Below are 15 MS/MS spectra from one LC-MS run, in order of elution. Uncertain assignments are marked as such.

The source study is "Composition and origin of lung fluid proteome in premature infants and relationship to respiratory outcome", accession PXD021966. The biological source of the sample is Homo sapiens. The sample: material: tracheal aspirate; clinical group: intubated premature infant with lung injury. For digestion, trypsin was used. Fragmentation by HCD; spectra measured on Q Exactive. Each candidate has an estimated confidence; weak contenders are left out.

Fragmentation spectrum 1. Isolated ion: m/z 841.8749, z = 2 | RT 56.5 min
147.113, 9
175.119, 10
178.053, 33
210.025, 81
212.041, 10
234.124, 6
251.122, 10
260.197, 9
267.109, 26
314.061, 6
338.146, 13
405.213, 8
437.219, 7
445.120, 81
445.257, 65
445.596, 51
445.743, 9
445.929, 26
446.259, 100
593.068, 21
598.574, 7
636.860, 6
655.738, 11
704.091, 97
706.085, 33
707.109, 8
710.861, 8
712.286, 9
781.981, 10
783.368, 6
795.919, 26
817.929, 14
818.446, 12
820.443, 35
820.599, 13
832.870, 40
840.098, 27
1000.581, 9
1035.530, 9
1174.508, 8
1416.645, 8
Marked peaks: y1 (147.113), y2 (260.197), b2 (267.109), b3 (338.146), b4 (437.219), b11 2+ (655.738), b12 2+ (712.286), p-H2O 2+ (832.870), y12 (1416.645)
Rank 1: EHAVEGDC(+57.02)DFQLLK and a sodium ion in place of a proton (+21.982 Da), position not fixed by the fragments (35%); alternatively something unlisted (65%)

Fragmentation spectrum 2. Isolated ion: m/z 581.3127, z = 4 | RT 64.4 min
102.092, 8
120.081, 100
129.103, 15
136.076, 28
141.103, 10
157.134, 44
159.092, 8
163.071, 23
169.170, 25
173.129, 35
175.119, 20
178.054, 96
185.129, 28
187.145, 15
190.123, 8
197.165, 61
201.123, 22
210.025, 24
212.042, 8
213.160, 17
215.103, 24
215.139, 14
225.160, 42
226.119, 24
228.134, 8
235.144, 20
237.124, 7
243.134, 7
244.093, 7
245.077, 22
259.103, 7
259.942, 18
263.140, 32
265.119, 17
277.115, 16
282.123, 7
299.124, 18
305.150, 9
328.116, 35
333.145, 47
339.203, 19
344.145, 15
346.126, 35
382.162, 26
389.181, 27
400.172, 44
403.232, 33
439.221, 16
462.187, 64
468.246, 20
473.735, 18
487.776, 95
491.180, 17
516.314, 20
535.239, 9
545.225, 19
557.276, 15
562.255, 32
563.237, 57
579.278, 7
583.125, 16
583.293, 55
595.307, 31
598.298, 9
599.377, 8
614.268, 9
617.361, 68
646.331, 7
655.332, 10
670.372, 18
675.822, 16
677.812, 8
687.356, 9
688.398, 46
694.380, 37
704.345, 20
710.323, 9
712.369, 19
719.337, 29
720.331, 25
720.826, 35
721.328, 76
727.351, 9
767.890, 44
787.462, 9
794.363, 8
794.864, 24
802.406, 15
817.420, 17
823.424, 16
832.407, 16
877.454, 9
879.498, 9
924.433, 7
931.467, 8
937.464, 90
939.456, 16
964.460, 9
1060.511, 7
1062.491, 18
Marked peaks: a2 (157.134), y1 (175.119), b2 (185.129), y3 (403.232), y4 (516.314), y5 (617.361), b12-H2O 2+ (646.331), b12 2+ (655.332), y6 (688.398), b14 2+ (767.890), y7 (787.462), b15 2+ (817.420)
Rank 1: ALLEVNKGHEMSPQVATLIDR with an M+1 precursor (90%)

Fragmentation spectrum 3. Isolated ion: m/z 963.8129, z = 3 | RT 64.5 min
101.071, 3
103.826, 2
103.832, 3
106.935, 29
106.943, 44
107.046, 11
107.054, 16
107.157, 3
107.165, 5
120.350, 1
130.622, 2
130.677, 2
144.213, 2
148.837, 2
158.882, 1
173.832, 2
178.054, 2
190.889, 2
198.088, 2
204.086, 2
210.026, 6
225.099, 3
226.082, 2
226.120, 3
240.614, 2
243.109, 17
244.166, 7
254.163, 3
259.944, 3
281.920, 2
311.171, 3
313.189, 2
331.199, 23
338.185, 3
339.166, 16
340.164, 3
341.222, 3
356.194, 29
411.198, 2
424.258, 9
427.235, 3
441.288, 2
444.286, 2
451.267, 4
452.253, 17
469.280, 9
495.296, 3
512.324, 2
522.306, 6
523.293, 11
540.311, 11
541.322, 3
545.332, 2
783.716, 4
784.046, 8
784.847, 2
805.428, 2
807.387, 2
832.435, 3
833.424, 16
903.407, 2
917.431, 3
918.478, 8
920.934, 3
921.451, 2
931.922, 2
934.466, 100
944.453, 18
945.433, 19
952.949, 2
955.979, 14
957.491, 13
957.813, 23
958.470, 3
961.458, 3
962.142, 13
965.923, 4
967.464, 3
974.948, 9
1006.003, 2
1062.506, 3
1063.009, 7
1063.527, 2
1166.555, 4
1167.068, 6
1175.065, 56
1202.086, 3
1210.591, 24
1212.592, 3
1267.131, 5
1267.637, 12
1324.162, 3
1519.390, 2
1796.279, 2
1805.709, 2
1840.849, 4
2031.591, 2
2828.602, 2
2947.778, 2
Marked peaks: a1 (101.071), b2-H2O (225.099), b2-NH3 (226.082), b2 (243.109), y3-H2O (313.189), y3 (331.199), b3-H2O (338.185), b3-NH3 (339.166), internal-PQN (340.164), internal-NLL (341.222), b3 (356.194), internal-APQN (411.198), y4 (444.286), b4-H2O (451.267), b4-NH3 (452.253), b4 (469.280), a5 (512.324), b5-H2O (522.306), b5-NH3 (523.293), b5 (540.311), y5 (545.332), p-H2O 3+ (957.491), p-NH3 3+ (957.813), y17-NH3 2+ (961.458), y19 2+ (1062.506), y19 2+ M+1 (1063.009), y21-NH3 2+ (1166.555), y21 2+ (1175.065), y22-NH3 2+ (1202.086), y22 2+ (1210.591), y23 2+ (1267.131), y23 2+ M+1 (1267.637)
Rank 1: QNLLAPQNAVSSEETNDFKQETLPSK with an M+1 precursor (85%); alternatively something unlisted (15%)

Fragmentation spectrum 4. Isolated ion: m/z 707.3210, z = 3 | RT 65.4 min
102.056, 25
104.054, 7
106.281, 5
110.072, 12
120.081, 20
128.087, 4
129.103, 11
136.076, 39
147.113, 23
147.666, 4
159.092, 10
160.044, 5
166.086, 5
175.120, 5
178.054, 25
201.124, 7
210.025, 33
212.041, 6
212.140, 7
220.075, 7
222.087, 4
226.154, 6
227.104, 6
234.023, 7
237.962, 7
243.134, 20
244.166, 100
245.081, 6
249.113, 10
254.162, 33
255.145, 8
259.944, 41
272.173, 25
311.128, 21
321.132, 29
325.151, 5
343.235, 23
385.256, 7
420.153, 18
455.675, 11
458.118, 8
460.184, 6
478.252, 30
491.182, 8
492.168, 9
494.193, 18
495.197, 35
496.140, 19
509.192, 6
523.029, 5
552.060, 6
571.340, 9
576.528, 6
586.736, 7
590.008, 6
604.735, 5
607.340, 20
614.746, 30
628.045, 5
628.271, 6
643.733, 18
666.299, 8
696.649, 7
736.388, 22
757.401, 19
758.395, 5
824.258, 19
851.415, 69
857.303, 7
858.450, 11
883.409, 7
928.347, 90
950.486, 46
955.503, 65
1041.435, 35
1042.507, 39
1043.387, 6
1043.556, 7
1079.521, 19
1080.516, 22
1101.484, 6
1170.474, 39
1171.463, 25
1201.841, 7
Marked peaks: imm E (102.056), imm M (104.054), imm W (159.092), y1 (175.120), a2 (220.075), y2-H2O (254.162), y2-NH3 (255.145), y2 (272.173), y3 (385.256), y8 2+ (478.252), y4 (571.340), y6 (757.401), b8 (824.258), y7 (858.450), y8 (955.503)
Rank 1: C(+57.02)SMDDSAGPRSPTGEWLPR with an M+1 precursor (90%)

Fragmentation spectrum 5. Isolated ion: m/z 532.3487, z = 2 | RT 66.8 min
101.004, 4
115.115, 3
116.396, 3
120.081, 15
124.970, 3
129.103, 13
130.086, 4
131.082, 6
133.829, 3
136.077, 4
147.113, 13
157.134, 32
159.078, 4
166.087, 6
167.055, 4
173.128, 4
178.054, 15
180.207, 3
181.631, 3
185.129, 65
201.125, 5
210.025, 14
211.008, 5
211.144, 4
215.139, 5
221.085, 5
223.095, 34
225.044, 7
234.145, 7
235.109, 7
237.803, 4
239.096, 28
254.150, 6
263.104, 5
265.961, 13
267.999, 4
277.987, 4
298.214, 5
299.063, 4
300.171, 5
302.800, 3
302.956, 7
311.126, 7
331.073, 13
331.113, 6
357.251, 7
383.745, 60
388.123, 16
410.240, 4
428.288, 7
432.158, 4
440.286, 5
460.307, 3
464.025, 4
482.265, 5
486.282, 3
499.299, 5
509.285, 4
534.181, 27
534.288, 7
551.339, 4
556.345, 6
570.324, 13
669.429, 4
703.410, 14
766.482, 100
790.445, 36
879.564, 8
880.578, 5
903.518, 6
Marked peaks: y1-H2O (129.103), y1-NH3 (130.086), y1 (147.113), a2 (157.134), b2 (185.129), internal-IP (211.144), b3 (298.214), y3 (357.251), y7 2+ (383.745), internal-PLQA (410.240), y4 (428.288), y8 2+ (440.286), y5 (556.345), y6 (669.429), y7 (766.482), y8 (879.564)
Rank 1: ALIPLQAPLK (99%)

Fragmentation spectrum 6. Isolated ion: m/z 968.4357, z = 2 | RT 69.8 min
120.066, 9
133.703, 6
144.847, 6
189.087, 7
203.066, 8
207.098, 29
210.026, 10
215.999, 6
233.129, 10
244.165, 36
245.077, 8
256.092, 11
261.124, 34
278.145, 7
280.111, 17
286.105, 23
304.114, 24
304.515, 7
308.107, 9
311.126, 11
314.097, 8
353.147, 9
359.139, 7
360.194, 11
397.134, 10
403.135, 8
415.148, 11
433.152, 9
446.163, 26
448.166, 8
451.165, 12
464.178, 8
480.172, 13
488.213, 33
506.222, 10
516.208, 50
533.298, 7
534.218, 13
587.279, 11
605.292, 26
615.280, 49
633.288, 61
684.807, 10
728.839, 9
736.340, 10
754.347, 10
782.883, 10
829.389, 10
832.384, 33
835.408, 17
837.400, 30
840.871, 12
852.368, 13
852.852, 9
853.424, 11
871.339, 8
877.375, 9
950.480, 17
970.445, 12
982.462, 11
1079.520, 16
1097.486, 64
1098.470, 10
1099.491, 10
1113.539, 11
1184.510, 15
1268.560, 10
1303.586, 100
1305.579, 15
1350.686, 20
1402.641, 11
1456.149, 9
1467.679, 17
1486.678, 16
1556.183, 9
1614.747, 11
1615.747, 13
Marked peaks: y1 (120.066), y2-H2O (189.087), y2 (207.098), b3-H2O (256.092), y3-H2O (304.114), b4-H2O (353.147), internal-PYV (360.194), y4-H2O (433.152), y4 (451.165), a5 (506.222), b5-H2O (516.208), b5 (534.218), a6 (605.292), b6-H2O (615.280), b6 (633.288), b13-H2O 2+ (684.807), b10 (1113.539), y12 (1303.586), y13 (1402.641), b14-H2O (1467.679), b15 (1614.747), b15 M+1 (1615.747)
Rank 1: EGSPYVPVHFDASVEDST (90%)

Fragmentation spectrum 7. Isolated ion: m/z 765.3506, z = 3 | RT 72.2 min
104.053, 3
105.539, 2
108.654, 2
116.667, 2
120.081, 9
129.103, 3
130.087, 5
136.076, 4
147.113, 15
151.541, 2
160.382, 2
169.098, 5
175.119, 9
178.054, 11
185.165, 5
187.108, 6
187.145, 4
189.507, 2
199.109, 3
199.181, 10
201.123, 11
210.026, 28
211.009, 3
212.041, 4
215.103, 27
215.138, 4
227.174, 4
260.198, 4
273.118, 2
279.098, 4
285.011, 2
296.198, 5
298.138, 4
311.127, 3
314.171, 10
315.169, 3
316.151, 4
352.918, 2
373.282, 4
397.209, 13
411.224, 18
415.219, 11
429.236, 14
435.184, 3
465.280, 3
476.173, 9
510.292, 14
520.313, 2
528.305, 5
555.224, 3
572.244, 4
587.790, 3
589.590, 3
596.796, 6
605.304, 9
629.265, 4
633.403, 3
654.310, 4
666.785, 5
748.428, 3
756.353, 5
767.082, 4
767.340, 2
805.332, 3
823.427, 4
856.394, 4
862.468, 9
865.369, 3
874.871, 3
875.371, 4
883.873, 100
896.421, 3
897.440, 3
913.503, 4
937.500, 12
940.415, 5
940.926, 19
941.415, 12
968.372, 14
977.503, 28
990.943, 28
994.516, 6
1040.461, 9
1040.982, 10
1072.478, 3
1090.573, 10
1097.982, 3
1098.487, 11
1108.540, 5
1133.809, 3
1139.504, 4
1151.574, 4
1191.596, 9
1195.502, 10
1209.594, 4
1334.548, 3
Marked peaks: imm M (104.053), imm Y (136.076), y1 (175.119), a2 (187.108), internal-TL-CO (187.145), internal-VT (201.123), b2 (215.103), internal-TL (215.138), y2-NH3 (273.118), internal-DVT-H2O (298.138), b3 (314.171), internal-DVT (316.151), b4-H2O (397.209), b4 (415.219), internal-DVTL (429.236), y9-NH3 2+ (476.173), b5-H2O (510.292), b5 (528.305), internal-PSSYH (572.244), b12-H2O 2+ (605.304), internal-PSSYHG (629.265), y13 2+ (666.785), y8 (865.369), y17-H2O 2+ (874.871), y17-NH3 2+ (875.371), y17 2+ (883.873), y18 2+ (940.415), y9 (968.372), y19 2+ (990.943), y20 2+ (1040.461), y21 2+ (1097.982), y12 (1195.502), b12-H2O (1209.594)
Rank 1: VDVTLPSSYHGAVCGLCGNMDR (90%)

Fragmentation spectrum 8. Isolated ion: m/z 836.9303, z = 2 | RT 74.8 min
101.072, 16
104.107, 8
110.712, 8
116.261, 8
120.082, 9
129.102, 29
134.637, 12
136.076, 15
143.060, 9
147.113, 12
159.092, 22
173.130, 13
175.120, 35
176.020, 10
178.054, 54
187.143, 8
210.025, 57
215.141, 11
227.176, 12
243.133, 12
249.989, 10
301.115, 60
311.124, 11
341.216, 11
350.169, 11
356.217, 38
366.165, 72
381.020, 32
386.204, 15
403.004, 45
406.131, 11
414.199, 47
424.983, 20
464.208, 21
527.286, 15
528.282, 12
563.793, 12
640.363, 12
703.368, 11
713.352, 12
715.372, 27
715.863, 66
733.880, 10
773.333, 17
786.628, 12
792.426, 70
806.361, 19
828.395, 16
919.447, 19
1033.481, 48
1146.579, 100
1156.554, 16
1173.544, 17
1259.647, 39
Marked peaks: imm Q (101.072), y1 (175.120), b3 (301.115), internal-ILN (341.216), a4 (386.204), b4 (414.199), y4 (464.208), b5 (527.286), b6 (640.363), y7 (806.361), y8 (919.447), y9 (1033.481), y10 (1146.579), y11 (1259.647)
Rank 1: GDQLILNLNN(+0.98)ISSDR (55%); alternatively GDQLILNLN(+0.98)NISSDR (40%)

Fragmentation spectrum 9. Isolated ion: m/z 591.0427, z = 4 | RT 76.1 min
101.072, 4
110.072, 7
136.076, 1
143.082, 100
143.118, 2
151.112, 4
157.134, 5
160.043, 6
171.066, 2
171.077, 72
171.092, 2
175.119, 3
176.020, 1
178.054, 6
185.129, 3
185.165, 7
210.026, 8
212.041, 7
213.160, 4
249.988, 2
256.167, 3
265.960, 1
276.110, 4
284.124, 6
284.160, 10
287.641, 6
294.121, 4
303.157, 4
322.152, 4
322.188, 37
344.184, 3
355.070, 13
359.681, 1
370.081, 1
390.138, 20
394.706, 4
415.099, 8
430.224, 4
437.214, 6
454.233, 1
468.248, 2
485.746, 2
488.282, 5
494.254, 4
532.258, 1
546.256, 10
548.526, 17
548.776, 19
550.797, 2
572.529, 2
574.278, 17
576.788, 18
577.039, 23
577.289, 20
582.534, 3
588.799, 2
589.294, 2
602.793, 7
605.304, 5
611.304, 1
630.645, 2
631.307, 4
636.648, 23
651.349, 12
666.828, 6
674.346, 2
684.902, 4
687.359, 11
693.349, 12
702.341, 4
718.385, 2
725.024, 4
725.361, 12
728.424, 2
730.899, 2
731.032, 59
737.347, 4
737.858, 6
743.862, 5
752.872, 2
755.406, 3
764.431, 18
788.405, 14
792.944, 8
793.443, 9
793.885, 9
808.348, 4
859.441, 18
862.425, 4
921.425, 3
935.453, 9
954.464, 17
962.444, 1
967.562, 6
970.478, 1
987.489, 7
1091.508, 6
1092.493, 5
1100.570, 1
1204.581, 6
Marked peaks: imm Q (101.072), imm H (110.072), a2 (143.082), b2 (171.077), y1 (175.119), b3 (284.124), internal-P(+15.99)GL (284.160), y4 2+ (287.641), internal-P(+15.99)AH (322.152), y2 (322.188), y5 2+ (344.184), y6 2+ (394.706), y7 2+ (430.224), y3 (437.214), b5 (454.233), internal-P(+15.99)GLP(+15.99)A (468.248), y8-NH3 2+ (485.746), y8 2+ (494.254), y19 4+ (548.526), y19 4+ M+1 (548.776), y9 2+ (550.797), y4 (574.278), y20 4+ (576.788), y20 4+ M+1 (577.039), y20 4+ M+2 (577.289), internal-P(+15.99)GLP(+15.99)AH (605.304), y16 3+ (636.648), y17 3+ (674.346), y5 (687.359), y18 3+ (693.349), y19 3+ (731.032), y12 2+ (737.347), y6 (788.405), y7 (859.441), y14 2+ (862.425), y16 2+ (954.464), y8-NH3 (970.478)
Rank 1: GP(+15.99)P(+15.99)GLP(+15.99)AHLDEELQATLHDFR (65%); alternatively GP(+15.99)P(+15.99)GLPAH(+15.99)LDEELQATLHDFR (10%); alternatively something unlisted (25%)

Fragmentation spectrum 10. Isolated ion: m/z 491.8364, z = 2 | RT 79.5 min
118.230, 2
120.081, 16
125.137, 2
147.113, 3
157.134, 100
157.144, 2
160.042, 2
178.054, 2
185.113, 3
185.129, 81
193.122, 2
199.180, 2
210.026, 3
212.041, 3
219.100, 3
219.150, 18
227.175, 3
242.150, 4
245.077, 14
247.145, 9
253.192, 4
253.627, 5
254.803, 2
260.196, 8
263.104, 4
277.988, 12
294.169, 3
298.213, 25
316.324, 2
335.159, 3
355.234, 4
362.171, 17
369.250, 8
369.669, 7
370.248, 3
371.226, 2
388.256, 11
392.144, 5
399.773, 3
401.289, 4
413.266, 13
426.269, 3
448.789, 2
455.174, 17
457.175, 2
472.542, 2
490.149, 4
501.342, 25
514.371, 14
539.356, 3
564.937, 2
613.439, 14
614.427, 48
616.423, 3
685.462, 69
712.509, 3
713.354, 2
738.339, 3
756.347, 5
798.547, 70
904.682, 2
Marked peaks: y1 (147.113), a2 (157.134), b2 (185.129), internal-LL-CO (199.180), internal-LL (227.175), internal-LQ (242.150), y2 (260.196), b3 (298.213), internal-LLQ (355.234), b4 (369.250), y3-H2O (370.248), y3-NH3 (371.226), y3 (388.256), y7 2+ (399.773), internal-ALLQ (426.269), y4 (501.342), y5 (614.427), y6 (685.462), y7 (798.547)
Rank 1: ALLALLQLK (99%)

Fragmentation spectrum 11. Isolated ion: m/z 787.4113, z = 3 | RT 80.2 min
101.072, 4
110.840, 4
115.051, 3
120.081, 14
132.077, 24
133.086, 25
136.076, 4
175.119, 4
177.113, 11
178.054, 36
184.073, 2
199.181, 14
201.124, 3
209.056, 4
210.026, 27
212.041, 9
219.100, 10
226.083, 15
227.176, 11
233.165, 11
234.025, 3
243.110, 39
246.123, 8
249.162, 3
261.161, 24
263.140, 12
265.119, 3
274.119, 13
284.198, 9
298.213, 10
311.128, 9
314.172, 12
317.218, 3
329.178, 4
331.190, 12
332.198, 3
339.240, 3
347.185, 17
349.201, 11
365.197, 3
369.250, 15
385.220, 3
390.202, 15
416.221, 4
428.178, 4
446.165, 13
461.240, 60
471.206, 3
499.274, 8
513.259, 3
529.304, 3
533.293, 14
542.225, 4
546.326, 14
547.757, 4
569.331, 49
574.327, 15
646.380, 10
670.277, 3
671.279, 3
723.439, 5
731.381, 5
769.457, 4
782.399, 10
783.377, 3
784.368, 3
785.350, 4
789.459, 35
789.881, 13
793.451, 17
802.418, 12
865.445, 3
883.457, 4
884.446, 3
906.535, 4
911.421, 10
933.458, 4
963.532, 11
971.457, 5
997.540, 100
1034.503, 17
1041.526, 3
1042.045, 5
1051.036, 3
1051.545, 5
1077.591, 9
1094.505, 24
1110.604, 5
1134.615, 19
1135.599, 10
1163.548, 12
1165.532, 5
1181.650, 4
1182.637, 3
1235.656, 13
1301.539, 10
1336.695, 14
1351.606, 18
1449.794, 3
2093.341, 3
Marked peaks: imm Q (101.072), imm F (120.081), b2-NH3 (226.083), b2 (243.110), y3 (317.218), y5 (533.293), b5 (542.225), y6 (646.380), b6 (670.277), b7 (783.377), y7 (793.451), y8 (906.535), b8 (911.421), y9 (963.532), y20-NH3 2+ (1051.036), y20-NH3 2+ M+1 (1051.545), y10 (1077.591), y11 (1134.615), y12 (1235.656), y13 (1336.695), y14 (1449.794)
Rank 1: NQPDSQLQLTTGNGLFLSEGLK (99%)

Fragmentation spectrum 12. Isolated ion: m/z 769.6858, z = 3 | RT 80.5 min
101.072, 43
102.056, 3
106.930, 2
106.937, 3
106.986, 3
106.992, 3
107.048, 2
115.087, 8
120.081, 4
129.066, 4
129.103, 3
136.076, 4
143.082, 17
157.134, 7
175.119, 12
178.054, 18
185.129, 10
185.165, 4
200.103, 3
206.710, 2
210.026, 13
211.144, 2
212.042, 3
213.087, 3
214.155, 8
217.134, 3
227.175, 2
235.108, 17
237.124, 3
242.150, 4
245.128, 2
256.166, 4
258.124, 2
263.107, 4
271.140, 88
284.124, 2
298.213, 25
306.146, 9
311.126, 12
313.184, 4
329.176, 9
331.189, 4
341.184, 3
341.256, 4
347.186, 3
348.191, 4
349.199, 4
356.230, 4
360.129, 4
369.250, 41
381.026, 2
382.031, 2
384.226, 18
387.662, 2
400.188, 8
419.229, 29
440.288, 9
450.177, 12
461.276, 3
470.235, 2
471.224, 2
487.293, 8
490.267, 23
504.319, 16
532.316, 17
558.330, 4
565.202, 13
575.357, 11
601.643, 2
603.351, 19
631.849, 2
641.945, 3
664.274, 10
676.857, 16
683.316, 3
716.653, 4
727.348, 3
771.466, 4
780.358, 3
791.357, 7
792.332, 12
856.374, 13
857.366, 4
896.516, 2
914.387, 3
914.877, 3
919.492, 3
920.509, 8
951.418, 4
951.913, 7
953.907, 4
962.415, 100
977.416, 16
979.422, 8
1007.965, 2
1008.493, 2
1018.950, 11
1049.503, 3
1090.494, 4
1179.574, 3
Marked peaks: imm Q (101.072), imm E (102.056), a2 (115.087), b2 (143.082), y1 (175.119), b3 (271.140), a4 (356.230), b4 (384.226), y6-H2O 2+ (387.662), y3 (450.177), internal-QQVD (471.224), y4 (565.202), y5 (664.274), b7 (727.348), y6 (792.332), y14 2+ (856.374), y16-NH3 2+ (953.907), y16 2+ (962.415), y8 (977.416), y17 2+ (1018.950), y9 (1090.494)
Rank 1: AAQLPDMPLEELGQQVDC(+57.02)DR, carrying a sodium ion in place of a proton (+21.982 Da) at an undetermined site (90%)

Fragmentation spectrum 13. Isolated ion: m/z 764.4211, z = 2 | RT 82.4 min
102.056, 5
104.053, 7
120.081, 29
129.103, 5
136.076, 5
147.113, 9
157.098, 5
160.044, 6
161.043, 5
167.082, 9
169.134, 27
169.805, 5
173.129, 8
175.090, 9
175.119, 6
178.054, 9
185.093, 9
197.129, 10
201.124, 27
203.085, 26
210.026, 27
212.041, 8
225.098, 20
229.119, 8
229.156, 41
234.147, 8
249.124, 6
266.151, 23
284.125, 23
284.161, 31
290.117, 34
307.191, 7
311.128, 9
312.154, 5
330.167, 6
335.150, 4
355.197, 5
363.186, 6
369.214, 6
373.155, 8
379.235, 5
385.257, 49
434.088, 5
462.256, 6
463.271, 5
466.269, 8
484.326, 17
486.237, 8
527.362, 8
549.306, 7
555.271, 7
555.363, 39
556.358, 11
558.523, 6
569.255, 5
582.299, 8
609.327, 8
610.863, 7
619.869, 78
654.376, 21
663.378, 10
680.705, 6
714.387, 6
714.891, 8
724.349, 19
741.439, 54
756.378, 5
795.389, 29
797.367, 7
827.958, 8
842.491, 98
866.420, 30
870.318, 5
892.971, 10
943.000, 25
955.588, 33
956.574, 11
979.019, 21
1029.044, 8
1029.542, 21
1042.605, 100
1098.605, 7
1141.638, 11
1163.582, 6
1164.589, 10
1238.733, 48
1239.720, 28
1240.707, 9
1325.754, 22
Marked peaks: imm M (104.053), internal-SP-CO (157.098), internal-SP-H2O (167.082), internal-PV-CO (169.134), internal-SI-CO (173.129), a2 (175.090), internal-SP (185.093), internal-PV (197.129), internal-SI (201.124), b2 (203.085), y2 (229.156), internal-SPV-H2O (266.151), internal-SPV (284.161), b3 (290.117), internal-ASPV (355.197), y3 (385.257), y4 (484.326), b5 (486.237), y5 (555.363), y11-H2O 2+ (610.863), y11 2+ (619.869), y12-H2O 2+ (654.376), y12 2+ (663.378), y6 (741.439), y7 (842.491), y8 (955.588), y9 (1042.605), y11 (1238.733), y12 (1325.754)
Rank 1: MASPVSITWAVRPL (99%)

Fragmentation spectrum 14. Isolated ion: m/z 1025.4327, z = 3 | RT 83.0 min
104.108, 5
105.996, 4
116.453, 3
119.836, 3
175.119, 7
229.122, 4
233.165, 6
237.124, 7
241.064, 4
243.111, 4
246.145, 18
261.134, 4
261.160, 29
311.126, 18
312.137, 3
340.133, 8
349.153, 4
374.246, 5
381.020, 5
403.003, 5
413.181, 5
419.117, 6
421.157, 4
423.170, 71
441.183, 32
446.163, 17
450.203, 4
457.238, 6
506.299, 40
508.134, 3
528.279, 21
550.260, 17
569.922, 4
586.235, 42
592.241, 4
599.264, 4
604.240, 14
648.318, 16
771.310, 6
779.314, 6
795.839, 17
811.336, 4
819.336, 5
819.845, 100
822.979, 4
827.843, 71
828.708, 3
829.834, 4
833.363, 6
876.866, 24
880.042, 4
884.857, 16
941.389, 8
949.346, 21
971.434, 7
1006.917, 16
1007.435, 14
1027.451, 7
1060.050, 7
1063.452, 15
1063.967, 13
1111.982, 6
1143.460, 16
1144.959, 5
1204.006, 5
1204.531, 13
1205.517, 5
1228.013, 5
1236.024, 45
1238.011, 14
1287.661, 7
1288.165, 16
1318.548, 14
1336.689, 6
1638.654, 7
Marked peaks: y1 (175.119), b2 (241.064), a3 (312.137), b3 (340.133), a4 (413.181), b4-H2O (423.170), b4 (441.183), b5-H2O (586.235), b5 (604.240), y5 (648.318), b7-H2O (771.310), y12 2+ (779.314), y13-CH4SO 2+ (795.839), y13-NH3 2+ (819.336), y13 2+ (827.843), y14 2+ (884.857), y15 2+ (941.389), b8 (949.346), y16 2+ (1006.917), y17 2+ (1063.452), y20 2+ (1236.024)
Rank 1: C(+39.99)PVTYGQC(+57.02)LMLNPPNFC(+57.02)EM(+15.99)DGQC(+57.02)KR (60%); alternatively C(+39.99)PVTYGQC(+57.02)LM(+15.99)LNPPNFC(+57.02)EMDGQC(+57.02)KR (5%); alternatively something unlisted (35%)

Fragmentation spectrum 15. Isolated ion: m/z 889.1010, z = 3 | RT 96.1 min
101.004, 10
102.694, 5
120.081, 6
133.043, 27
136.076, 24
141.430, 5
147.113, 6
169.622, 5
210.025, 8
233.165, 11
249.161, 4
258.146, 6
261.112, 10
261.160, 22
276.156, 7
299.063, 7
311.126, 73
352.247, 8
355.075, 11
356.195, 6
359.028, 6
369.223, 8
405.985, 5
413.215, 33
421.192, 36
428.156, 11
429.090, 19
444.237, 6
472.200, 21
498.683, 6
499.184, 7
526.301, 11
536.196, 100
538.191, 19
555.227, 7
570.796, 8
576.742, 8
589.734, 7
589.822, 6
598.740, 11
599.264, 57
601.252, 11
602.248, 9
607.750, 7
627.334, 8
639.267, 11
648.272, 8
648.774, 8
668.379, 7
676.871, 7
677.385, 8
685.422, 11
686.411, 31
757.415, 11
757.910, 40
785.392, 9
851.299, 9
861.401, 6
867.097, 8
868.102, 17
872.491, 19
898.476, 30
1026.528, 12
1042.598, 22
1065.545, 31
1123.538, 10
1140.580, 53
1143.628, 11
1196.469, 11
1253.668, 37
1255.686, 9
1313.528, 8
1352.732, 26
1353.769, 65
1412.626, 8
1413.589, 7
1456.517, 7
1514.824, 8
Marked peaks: imm C(cam) (133.043), imm Y (136.076), y1 (147.113), y2-H2O (258.146), y2 (276.156), internal-LNQ (356.195), y3 (413.215), b8-H2O 2+ (498.683), b8-H2O 2+ M+1 (499.184), y4 (526.301), b4 (536.196), b9-H2O 2+ (555.227), y9 2+ (570.796), b10-H2O 2+ (598.740), b10 2+ (607.750), y10 2+ (627.334), b11-H2O 2+ (648.272), b11-NH3 2+ (648.774), y11 2+ (676.871), y6 (785.392), b7 (851.299), y7 (898.476), y8 (1026.528), y18 2+ (1065.545), y9-NH3 (1123.538), y9 (1140.580), b10-H2O (1196.469), y10 (1253.668), b11 (1313.528), y11 (1352.732), b12 (1412.626)
Rank 1: RMPC(+47.98)AEDYLSVVLNQLC(+57.02)VLHEK (85%); alternatively something unlisted (15%)